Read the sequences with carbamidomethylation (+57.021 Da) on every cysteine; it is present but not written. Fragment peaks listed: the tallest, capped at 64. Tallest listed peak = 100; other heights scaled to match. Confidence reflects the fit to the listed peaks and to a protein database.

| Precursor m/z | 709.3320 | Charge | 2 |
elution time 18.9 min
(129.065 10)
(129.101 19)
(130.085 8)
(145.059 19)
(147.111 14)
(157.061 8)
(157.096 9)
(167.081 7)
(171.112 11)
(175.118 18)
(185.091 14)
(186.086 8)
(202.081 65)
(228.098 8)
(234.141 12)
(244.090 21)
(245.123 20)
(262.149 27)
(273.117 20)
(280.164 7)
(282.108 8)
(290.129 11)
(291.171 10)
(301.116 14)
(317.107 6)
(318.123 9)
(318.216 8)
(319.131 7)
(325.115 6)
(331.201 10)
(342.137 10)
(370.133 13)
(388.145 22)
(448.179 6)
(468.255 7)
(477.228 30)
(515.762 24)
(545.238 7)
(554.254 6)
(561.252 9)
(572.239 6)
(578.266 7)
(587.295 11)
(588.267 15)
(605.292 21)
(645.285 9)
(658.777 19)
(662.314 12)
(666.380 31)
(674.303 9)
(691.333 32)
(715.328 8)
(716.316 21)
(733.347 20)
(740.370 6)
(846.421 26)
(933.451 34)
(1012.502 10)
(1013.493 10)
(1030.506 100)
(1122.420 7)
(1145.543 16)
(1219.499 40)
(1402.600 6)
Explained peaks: 147.111: y1 +K, 234.141: y2 +S, 291.171: y3 +G, 477.228: y5 +GE, 605.292: y6 +Q, 733.347: y7 +Q, 846.421: y8 +L, 933.451: y9 +S, 1030.506: y10 +P, 515.762: y10++, 1145.543: y11 +D, 145.059: b2 +SG, 202.081: b3 +G, 273.117: b4 +A, 388.145: b5 +D, 572.239: b7 +PS, 129.101: y1-H2O, 130.085: y1-NH3, 588.267: y6-NH3, 715.328: y7-H2O, 716.316: y7-NH3, 1012.502: y10-H2O, 1013.493: y10-NH3, 370.133: b5-H2O, 245.123: a4, 129.065: int GA, 157.096: int PS-CO, 167.081: int PS-H2O, 185.091: int PS, 186.086: int QG, 244.090: int GAD
Match: SGGADPSLQQGEGSK - 0.99
Elemental formula: C56H92N18O25
Calculated monoisotopic mass: 1416.6481 Da
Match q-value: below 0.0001
Precursor neutral mass: 1416.649 Da
Order taken from the database: S1-G2, G11-E12

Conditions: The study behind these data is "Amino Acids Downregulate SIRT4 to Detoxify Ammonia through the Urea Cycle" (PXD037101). Sample organism: Mus musculus. The study asks how amino acids regulate ammonia removal and shows that SIRT4 removes lysine carbamylation from ornithine transcarbamylase (OTC K307) to inactivate it. These two runs are carbamyl-lysine-enriched peptide analyses of mouse liver, used to screen for carbamylated proteins. Sample conditions: material: liver; extract: carbamyl-lysine peptide immunoenrichment. The sample was digested using trypsin. Acquired on Orbitrap Fusion Lumos with HCD.